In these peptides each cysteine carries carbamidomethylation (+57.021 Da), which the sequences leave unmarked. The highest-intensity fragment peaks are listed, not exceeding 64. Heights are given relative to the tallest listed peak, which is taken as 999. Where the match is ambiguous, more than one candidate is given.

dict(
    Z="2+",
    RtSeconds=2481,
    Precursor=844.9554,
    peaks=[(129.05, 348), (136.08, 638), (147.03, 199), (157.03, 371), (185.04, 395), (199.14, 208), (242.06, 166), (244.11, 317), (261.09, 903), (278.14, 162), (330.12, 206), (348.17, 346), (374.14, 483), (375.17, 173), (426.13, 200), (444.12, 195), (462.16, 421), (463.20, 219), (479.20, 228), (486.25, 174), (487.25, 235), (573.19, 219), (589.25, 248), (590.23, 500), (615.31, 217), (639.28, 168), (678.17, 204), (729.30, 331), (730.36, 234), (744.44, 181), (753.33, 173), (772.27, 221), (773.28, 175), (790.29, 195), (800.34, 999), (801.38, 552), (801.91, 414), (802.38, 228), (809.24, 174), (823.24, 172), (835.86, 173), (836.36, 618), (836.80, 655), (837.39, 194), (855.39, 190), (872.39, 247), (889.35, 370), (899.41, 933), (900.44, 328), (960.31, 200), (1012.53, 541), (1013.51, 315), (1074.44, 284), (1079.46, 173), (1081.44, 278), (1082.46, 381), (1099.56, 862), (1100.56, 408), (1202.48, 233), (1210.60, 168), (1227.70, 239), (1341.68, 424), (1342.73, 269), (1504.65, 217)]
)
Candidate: SPYNQSLVANQLINK, possible or SPYNQSLVANQIINK, possible
Peak identities, assuming the first: y1-H2O+ 129.05, imm. Y 136.08, y1+ 147.03, a2+ 157.03, b2+ 185.04, y2+ 261.09, b3-H2O+ 330.12, b3+ 348.17, y3+ 374.14, y3+ 13C 375.17, b4-H2O+ 444.12, b4+ 462.16, y4+ 487.25, b5-NH3+ 573.19, b5+ 590.23, y5+ 615.31, y6+ 729.30, y13++ 753.33, b7-H2O+ 772.27, b7+ 790.29, y7+ 800.34, y7+ 13C 801.38, y14++ 801.91, precursor-H2O++ 836.36, b8-NH3+ 872.39, b8+ 889.35, y8+ 899.41, y8+ 13C 900.44, b9+ 960.31, y9+ 1012.53, y9+ 13C 1013.51, b10+ 1074.44, y10+ 1099.56, y10+ 13C 1100.56, b11+ 1202.48, y11-NH3+ 1210.60, y11+ 1227.70, y12+ 1341.68, y12+ 13C 1342.73, y13+ 1504.65

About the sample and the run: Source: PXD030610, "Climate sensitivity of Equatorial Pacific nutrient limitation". Experimental condition: organism: marine plankton community; material: filtered near-surface seawater particles. Digestion of the proteins employed trypsin. Tandem mass spectra were obtained on Orbitrap Fusion. Low-resolution MS/MS; allow 0.5 m/z on fragment masses.